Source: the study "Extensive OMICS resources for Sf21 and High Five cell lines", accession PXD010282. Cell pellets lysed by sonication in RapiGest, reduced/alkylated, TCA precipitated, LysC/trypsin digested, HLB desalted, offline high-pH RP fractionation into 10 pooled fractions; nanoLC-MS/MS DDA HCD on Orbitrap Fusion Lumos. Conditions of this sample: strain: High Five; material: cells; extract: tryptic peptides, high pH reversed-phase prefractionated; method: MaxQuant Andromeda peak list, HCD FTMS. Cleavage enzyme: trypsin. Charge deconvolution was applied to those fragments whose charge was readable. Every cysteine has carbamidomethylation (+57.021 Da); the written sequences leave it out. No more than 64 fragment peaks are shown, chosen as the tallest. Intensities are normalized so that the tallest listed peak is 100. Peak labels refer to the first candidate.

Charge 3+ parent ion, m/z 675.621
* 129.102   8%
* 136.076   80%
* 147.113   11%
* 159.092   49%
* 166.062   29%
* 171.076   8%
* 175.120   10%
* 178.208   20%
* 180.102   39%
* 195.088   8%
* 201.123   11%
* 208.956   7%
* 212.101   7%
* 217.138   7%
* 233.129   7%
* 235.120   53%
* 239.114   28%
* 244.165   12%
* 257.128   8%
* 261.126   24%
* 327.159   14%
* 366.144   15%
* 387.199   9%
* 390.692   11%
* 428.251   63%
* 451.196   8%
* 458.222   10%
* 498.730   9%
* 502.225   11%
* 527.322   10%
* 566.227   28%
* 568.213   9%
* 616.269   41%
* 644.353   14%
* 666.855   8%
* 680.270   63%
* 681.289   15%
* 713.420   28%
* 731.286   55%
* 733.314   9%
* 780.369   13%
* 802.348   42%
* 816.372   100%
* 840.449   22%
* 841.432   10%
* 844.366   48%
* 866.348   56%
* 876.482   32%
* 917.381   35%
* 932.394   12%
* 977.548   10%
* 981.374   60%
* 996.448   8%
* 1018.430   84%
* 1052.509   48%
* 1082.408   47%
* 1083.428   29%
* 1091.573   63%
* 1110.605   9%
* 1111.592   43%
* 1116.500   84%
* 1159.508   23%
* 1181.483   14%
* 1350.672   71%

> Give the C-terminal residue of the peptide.
It is arginine (R).

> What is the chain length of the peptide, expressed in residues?
The peptide is 16 residues long.

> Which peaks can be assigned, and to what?
175.12 -> y1 +R, 451.20 -> y3 +M[Oxidation]E, 566.23 -> y4 +D, 680.27 -> y5 +N, 866.35 -> y6 +W, 981.37 -> y7 +D, 1082.41 -> y8 +T, 1181.48 -> y9 +V, 261.13 -> b2 +YP, 731.29 -> b6, 366.14 -> b6++, 844.37 -> b7 +I, 1159.51 -> b10 +VTD, 387.20 -> y3-CH4SO, 502.23 -> y4-CH4SO, 616.27 -> y5-CH4SO, 802.35 -> y6-CH4SO, 917.38 -> y7-CH4SO, 1018.43 -> y8-CH4SO, 780.37 -> b7-CH4SO, 233.13 -> a2, 816.37 -> a7, 136.08 -> Imm-Y, 159.09 -> Imm-W

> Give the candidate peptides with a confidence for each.
* YPM[Oxidation]EHGIVTDWNDM[Oxidation]ER [secure, 99%]

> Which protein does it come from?
Beta-centractin (LOC118278720, A0A9R0F3Y1, Spodoptera frugiperda), residues 73 to 88 (not unique: other genes encoding it, 2).

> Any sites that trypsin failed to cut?
None.

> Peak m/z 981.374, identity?
The peak at m/z 981.374 comes from y7, that is, the last 7 residues (DWNDMER), charge 1+.